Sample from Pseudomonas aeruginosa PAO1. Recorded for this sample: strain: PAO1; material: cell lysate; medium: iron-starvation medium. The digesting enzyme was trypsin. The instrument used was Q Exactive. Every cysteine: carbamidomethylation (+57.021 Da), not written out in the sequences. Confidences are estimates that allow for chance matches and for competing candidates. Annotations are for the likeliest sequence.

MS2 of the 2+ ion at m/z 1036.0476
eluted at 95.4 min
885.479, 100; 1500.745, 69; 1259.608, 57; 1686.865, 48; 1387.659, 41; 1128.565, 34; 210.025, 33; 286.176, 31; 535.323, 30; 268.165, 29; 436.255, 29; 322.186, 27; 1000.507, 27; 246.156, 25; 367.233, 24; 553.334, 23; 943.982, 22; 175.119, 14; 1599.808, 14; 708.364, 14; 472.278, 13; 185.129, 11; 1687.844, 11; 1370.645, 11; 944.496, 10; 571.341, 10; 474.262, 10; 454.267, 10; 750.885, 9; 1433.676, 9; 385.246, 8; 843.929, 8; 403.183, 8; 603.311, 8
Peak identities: y8 (885.48), y13 (1500.75), y11 (1259.61), y15 (1686.87), y12 (1387.66), y10 (1128.57), b3 (286.18), b3-18 (268.17), y9 (1000.51), y2 (246.16), b4-18 (367.23), b6-18 (553.33), y17^2+ (943.98), y1 (175.12), y14 (1599.81), b5 (472.28), b2 (185.13), y12-17 (1370.65), b6 (571.34), y4 (474.26), b5-18 (454.27), y13^2+ (750.89), b4 (385.25), y15^2+ (843.93), y5 (603.31)
Candidate: AITVSVLQMQDGPKEVEAR [almost certain]
Monoisotopic mass: 2070.0779 Da
Mass error: +1.3 ppm
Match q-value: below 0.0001
Precursor neutral mass: 2070.081 Da
Residues whose order the peaks leave open: A1-I2, G12-K14, V16-E17